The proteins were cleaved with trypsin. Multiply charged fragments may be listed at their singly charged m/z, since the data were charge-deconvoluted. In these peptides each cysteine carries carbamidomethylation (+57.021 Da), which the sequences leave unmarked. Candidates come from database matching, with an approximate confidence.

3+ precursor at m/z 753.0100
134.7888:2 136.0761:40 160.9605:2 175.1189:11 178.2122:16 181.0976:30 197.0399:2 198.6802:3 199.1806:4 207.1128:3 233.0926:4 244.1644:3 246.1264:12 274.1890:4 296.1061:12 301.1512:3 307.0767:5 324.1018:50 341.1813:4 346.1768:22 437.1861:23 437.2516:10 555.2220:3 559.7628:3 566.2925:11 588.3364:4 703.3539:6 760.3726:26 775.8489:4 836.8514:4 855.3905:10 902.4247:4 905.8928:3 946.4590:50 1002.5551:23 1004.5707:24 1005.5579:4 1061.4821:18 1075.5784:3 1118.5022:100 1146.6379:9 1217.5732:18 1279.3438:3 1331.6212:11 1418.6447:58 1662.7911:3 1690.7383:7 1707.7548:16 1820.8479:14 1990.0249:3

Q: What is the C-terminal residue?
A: R, arginine.

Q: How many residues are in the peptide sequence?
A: Its length is 19 residues.

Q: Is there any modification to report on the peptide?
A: No, there is none to report.

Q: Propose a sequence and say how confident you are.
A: YCLLGTMSNVGDWGHEYVR, probability 0.99

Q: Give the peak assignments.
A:
136.08 → imm. Y
175.12 → y1
274.19 → y2
296.11 → a2
301.15 → internal-SNV
324.10 → b2
437.19 → b3
437.25 → y3
559.76 → y9^2
566.29 → y4
703.35 → y5
760.37 → y6
946.46 → y7
1061.48 → y8
1118.50 → y9
1217.57 → y10
1331.62 → y11
1418.64 → y12
1690.74 → y15-NH3
1707.75 → y15
1820.85 → y16

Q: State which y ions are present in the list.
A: y1, y2, y3, y4, y5, y6, y7, y8, y9, y10, y11, y12, y15 and y16.

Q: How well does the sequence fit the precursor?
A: Expected m/z 753.0103; deviation -0.5 ppm.